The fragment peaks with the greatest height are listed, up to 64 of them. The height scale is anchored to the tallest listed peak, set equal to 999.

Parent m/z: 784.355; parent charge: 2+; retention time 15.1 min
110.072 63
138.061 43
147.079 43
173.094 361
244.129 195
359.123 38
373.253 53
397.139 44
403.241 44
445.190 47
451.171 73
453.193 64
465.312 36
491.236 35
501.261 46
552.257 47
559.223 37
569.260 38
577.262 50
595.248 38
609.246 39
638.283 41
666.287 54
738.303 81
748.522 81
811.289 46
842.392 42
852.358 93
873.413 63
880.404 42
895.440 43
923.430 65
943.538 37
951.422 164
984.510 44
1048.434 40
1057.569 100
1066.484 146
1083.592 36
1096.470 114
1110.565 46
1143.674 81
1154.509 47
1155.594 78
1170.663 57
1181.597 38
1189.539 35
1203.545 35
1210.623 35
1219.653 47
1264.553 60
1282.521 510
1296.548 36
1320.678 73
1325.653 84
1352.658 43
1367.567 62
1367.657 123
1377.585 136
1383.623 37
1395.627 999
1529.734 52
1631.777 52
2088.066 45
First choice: GEGDIHENVDTDLPG
ID confidence: almost certain, 99%
Mods: none | Calculated monoisotopic mass: 1566.6798 Da | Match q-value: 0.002 | Protein: Jupiter microtubule associated homolog 1 (JPT1, Q9UK76) | Location: 100-114 | Observed mass: 1566.695 Da | Stretches of unproven order: G1-D4, T11-D12, P14-G15
Assignments: immonium H 110.072 | y2 173.094 | b4 359.123 | internal DTDL 445.190 | b6 609.246 | b7 738.303 | b8 852.358 | a9 923.430 | b9 951.422 | b10-H2O 1048.434 | b10 1066.484 | y10 1096.470 | b12-H2O 1264.553 | b12 1282.521 | b13-H2O 1377.585 | b13 1395.627

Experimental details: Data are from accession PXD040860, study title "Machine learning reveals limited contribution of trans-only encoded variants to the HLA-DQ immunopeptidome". organism=Homo sapiens. Sample details: run type: fraction series; strain: IHW09063; material: HLA-homozygous B lymphoblastoid cells; medium: RPMI with 15% fetal bovine serum and sodium pyruvate; extract: HLA-DQ-bound peptides (SPVL3 antibody affinity eluate); fraction: RP-HPLC fraction 18. The peptides under study were measured in the absence of a protease digestion step. Source instrument: TripleTOF 5600.